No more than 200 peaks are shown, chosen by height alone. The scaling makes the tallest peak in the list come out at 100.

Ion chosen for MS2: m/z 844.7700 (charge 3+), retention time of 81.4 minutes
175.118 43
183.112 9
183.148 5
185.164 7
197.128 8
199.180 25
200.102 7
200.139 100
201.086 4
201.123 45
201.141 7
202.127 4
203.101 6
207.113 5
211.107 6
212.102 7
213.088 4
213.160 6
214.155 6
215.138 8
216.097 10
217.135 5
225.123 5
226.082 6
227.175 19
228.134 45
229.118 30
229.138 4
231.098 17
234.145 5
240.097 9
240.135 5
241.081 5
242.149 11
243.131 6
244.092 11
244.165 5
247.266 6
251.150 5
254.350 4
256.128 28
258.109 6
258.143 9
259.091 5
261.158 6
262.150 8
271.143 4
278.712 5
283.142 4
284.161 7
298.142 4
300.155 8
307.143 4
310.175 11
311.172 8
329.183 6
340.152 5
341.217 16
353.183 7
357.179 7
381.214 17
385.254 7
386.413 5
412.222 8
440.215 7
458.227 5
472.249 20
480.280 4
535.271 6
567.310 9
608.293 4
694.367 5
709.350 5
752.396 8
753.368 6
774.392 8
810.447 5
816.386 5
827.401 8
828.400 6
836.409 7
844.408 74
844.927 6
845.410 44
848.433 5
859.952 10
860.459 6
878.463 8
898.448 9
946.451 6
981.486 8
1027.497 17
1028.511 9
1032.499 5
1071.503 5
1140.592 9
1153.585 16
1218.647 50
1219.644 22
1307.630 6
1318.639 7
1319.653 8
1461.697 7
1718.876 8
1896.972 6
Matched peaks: 310.175: y2; 381.214: y3; 480.280: y4; 567.310: y5; 284.161: y5^2; 1718.876: y15; 859.952: y15^2; 981.486: y17^2; 228.134: b2; 329.183: b3; 458.227: b4; 311.172: b3-H2O; 440.215: b4-H2O; 200.139: a2; 240.135: int(SVA-H2O); 258.143: int(SVA); 341.217: int(NLL); 201.141: a2 isotope; 229.138: b2 isotope; 860.459: y15^2 isotope
Assignment: [Carbamidomethyl]-AVTELNEPLSNEDRNLLSVAYK
Confidence: very weak, 35%
Close rivals: another sequence or form - moderate, 65%
Precursor neutral mass: 2531.288 Da

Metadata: The material is from Homo sapiens. The sample: strain: UM-UC-3; material: cultured cells; genotype: empty vector control; health: urothelial carcinoma; medium: DMEM GlutaMAX with 10% fetal calf serum. Peptides were generated by digestion with trypsin. Fragment spectra were generated by HCD and measured on Q Exactive.